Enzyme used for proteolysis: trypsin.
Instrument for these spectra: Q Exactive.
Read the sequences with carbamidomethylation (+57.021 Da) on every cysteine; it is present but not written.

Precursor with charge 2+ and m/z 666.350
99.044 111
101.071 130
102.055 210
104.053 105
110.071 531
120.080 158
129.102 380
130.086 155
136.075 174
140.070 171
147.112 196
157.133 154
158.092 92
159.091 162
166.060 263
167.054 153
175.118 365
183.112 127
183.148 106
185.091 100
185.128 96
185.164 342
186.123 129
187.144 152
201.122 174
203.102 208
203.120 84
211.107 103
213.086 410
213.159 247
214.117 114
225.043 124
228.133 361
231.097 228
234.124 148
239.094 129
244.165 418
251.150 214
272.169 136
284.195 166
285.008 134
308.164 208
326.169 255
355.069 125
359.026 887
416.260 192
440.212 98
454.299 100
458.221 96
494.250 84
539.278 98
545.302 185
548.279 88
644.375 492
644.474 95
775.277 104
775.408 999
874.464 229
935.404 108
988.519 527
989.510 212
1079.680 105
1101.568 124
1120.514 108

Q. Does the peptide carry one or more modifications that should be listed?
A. No, none.

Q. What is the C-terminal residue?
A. Arginine (R)

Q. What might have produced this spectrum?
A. ETINVMVEQLR (very high)

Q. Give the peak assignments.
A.
mz,ion
101.071,imm. Q
102.055,a_1
104.053,imm. M
158.092,y_1-NH3
175.118,y_1
203.102,a_2
213.086,b_2-H2O
231.097,b_2
326.169,b_3-H2O
416.260,y_3
440.212,b_4-H2O
458.221,b_4
539.278,b_5-H2O
545.302,y_4
644.375,y_5
775.408,y_6
988.519,y_8

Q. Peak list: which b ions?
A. b2 and b4.

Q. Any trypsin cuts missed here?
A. No missed cleavages.

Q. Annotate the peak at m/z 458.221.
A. Assignment for m/z 458.221: b_4, i.e. the first 4 residues (ETIN), charge 1+.